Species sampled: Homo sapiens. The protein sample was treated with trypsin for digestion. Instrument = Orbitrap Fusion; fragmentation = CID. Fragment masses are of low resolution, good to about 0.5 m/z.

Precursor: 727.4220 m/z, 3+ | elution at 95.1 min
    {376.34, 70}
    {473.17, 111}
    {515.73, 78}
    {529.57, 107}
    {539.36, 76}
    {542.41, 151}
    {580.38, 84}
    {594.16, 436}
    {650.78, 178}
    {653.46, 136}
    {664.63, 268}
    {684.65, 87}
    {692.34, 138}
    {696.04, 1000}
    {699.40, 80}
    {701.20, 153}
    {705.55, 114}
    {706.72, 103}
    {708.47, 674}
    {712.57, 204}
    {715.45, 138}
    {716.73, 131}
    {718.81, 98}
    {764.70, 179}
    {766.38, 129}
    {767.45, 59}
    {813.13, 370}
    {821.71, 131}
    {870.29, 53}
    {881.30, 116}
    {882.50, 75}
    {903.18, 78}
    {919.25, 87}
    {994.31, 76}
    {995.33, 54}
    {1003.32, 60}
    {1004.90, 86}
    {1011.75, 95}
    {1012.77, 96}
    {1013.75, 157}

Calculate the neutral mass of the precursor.
Neutral mass: 2179.244 Da; formula: (m/z − 1.00728) × 3.

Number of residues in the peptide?
The peptide is 12 residues long.

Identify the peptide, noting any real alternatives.
#1 (tmt)-EK(tmt)NNLEIDLNYK(tmt): 99%

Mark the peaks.
ion	m/z
y1	376.34
b4(2+)	473.17
b5(2+)	529.57
y2	539.36
b6(2+)	594.16
b7(2+)	650.78
y3	653.46
b9(2+)	764.70
y4	766.38
y4 isotope	767.45
b10(2+)	821.71
y5	881.30